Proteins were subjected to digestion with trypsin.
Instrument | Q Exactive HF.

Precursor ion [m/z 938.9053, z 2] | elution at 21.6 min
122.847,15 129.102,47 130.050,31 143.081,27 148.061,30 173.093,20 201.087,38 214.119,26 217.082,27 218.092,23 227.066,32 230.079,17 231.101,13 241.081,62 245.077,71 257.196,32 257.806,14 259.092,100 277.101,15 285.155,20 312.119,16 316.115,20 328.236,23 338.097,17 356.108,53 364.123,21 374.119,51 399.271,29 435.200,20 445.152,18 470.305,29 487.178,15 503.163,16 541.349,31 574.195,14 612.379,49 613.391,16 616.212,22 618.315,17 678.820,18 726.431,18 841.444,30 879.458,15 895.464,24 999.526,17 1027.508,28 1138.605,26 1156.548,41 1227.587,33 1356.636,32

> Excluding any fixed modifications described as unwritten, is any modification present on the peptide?
No modification to report.

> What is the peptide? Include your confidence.
KKAAAAAGGDGEEAEEDEE - secure, 99%

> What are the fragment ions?
y1 = 148.061 | y2 = 277.101 | b2 = 257.196 | b3 = 328.236 | b4 = 399.271 | b5 = 470.305 | b6 = 541.349 | b7 = 612.379 | b9 = 726.431 | b10 = 841.444 | b12 = 1027.508 | b13 = 1156.548 | b14 = 1227.587 | b15 = 1356.636 | b15^2 = 678.820 | y1-H2O = 130.050 | y2-H2O = 259.092 | y3-H2O = 374.119 | y4-H2O = 503.163 | internal AA = 143.081 | internal EA-CO = 173.093 | internal EA = 201.087 | internal AAA = 214.119 | internal ED-CO = 217.082 | internal ED-H2O = 227.066 | internal ED = 245.077 | internal AAAA = 285.155 | internal GEE = 316.115 | internal AEED = 445.152

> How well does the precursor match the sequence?
Calculated m/z 938.9058 implies an error of -0.5 ppm.

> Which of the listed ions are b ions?
b2, b3, b4, b5, b6, b7, b9, b10, b12, b13, b14 and b15.